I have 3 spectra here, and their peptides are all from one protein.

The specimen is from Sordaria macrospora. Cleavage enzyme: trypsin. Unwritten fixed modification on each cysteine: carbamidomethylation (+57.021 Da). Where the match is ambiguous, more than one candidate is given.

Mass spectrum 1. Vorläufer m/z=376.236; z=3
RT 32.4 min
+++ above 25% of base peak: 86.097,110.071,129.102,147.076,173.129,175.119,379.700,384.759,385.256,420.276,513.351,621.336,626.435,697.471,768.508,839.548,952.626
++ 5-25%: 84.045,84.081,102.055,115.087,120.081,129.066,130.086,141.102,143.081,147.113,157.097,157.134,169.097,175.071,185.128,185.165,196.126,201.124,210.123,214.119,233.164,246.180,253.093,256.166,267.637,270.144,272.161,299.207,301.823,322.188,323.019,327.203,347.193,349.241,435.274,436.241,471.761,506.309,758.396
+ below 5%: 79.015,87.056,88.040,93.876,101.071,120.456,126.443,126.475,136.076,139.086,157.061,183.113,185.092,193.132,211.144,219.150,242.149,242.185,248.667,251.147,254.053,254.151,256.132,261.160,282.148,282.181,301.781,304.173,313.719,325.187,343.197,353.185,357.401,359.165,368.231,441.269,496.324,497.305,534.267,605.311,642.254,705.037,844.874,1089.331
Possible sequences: {"SSLAAALKPIR": "almost certain"}
Assignments:
imm L/I 86.097
y_3 385.256
y_8(2+) 420.276
y_7 768.508
a_2 147.076
y_4 513.351
y_5 626.435
y_6 697.471
y_9 952.626
internal-SL-28 173.129
y_7(2+) 384.759
y_8 839.548
y_1 175.119
b_2 175.071
internal-LA-28 157.134
internal-LA 185.128
imm K-17 84.081
internal-SL 201.124
internal-AAA 214.119
internal-AA 143.081
y_6(2+) 349.241
internal-LAA 256.166
internal-LAAA 327.203
internal-AA-28 115.087
b_3-18 270.144
internal-SLA 272.161
internal-LK 242.185
y_3-17 368.231
y_5(2+) 313.719
internal-SL-18 183.113
internal-PI 211.144
internal-SLA-18 254.151
y_4-17 496.324
internal-SLAA 343.197
b_2-18 157.061
y_3(2+) 193.132
y_4-17(2+) 248.667

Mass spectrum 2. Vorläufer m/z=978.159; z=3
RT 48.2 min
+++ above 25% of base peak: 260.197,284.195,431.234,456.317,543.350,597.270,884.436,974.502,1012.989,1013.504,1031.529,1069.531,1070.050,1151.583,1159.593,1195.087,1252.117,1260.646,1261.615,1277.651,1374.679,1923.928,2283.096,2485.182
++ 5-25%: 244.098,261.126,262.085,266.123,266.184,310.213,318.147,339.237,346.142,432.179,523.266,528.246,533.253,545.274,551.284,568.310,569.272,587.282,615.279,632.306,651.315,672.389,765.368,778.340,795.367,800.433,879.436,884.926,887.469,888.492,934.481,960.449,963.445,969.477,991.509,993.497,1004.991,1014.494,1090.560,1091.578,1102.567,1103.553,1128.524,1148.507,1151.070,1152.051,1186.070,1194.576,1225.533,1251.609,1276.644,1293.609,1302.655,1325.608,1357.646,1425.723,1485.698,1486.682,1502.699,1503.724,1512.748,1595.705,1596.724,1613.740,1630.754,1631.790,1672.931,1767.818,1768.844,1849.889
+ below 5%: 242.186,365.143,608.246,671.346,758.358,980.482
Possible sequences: {"LGLM(+15.99)NSYLTGVHQQNTGAGSSQESPVIK": "almost certain"}
Assignments:
y_10 1031.529
y_12 1159.593
y_4 456.317
y_19 1923.928
b_3 284.195
y_5 543.350
b_4 431.234
y_24-17 2485.182
y_13 1260.646
y_2 260.197
y_22-18 2283.096
y_20(2+) 1012.989
y_14 1374.679
y_9 974.502
y_17(2+) 884.436
y_21(2+) 1069.531
internal-GLM(+15.99) 318.147
internal-M(+15.99)N 262.085
internal-LM(+15.99) 261.126
y_6 672.389
b_6-17 615.279
y_15-17 1485.698
y_22(2+) 1151.070
y_8 887.469
b_7 795.367
b_5 545.274
b_9-18 991.509
b_5-17 528.246
b_7-17 778.340
y_11 1102.567
b_6 632.306
y_24(2+) 1251.609
y_23-17(2+) 1186.070
y_14-17 1357.646
y_23(2+) 1194.576
b_12 1302.655
internal-HQ 266.123
internal-PVI 310.213
b_3-18 266.184
b_6-64 568.310
y_18-17 1849.889
y_10-17 1014.494
internal-NSY 365.143
y_2-18 242.186

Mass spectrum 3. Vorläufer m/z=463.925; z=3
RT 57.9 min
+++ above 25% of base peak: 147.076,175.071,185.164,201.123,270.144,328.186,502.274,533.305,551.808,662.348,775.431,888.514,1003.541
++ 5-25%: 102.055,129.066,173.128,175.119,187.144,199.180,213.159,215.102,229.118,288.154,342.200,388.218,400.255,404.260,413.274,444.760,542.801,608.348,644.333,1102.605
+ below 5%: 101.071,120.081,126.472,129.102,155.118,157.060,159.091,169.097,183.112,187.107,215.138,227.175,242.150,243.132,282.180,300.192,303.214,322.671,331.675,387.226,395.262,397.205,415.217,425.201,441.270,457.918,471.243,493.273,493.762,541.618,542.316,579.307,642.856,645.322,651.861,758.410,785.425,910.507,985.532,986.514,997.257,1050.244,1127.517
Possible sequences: {"SSLVDLLEETKR": "almost certain"}
Assignments:
y_5 662.348
y_6 775.431
y_8 1003.541
y_9(2+) 551.808
y_8(2+) 502.274
a_2 147.076
y_4 533.305
internal-LVD 328.186
internal-SL 201.123
internal-LV-28 185.164
y_7 888.514
b_2 175.071
b_3-18 270.144
y_7(2+) 444.760
y_1 175.119
internal-DL 229.118
y_6(2+) 388.218
internal-SL-28 173.128
imm E 102.055
y_3 404.260
internal-LV 213.159
y_10(2+) 608.348
y_9 1102.605
internal-VD 215.102
y_5-18 644.333
b_3 288.154
internal-LL-28 199.180
internal-DLL 342.200
y_9-18(2+) 542.801
y_11(2+) 651.861
internal-LE 243.132
internal-VD-28 187.107
internal-LVDL 441.270
y_5-18(2+) 322.671
y_5-17 645.322
b_2-18 157.060
y_5(2+) 331.675
internal-LL 227.175
b_9 986.514
internal-SLV 300.192
internal-LE-28 215.138
internal-DLLE 471.243
internal-SLVD 415.217
y_6-17 758.410
internal-SL-18 183.112
y_8-18 985.532
y_8-18(2+) 493.273
y_2 303.214
y_8-17(2+) 493.762
y_11-18(2+) 642.856
internal-SLV-18 282.180
b_4 387.226
prec-18(3+) 457.918

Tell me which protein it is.
Exocyst complex protein EXO70 (SMACR_01850, A0A8S9A795).

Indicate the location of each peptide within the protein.
LGLMNSYLTGVHQQNTGAGSSQESPVIK (214-241), SSLAAALKPIR (369-379), SSLVDLLEETKR (384-395).

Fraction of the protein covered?
51 of 667 residues, which is 8%.